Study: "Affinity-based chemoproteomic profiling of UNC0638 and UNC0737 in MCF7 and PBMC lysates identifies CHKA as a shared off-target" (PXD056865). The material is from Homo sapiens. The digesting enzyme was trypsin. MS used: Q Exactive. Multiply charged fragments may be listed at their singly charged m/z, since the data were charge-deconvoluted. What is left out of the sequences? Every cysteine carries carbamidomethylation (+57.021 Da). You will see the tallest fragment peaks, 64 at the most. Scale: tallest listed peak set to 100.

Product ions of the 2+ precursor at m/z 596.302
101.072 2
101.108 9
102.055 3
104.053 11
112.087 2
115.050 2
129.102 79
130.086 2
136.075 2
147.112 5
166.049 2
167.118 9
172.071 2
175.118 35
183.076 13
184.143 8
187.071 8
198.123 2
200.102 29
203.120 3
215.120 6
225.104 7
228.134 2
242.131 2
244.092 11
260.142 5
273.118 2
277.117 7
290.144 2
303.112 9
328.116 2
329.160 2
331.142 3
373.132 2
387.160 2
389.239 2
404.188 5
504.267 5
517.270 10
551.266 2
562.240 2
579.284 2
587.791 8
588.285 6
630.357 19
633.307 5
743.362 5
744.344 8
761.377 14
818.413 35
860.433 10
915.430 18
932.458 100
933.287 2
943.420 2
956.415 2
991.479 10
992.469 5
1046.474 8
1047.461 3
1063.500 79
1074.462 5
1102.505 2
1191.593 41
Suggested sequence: KMNGMLLNDR, 0.99
Bonds covered: 8 of 9; Neutral mass: 1190.589 Da; Stretches of unproven order: G4-M5
Peak labels: a1 101.108, immonium M 104.053, immonium R-NH3 112.087, internal NG 172.071, y1 175.118, internal LN 228.134, b2-H2O 242.131, b2 260.142, y2-NH3 273.118, y2 290.144, internal MNG 303.112, b6-H2O²⁺ 329.160, y3-NH3 387.160, y3 404.188, y4 517.270, b5 562.240, precursor-NH3²⁺ 587.791, y5 630.357, y7 818.413, y8-NH3 915.430, y8 932.458, y9-NH3 1046.474, y9 1063.500, precursor 1191.593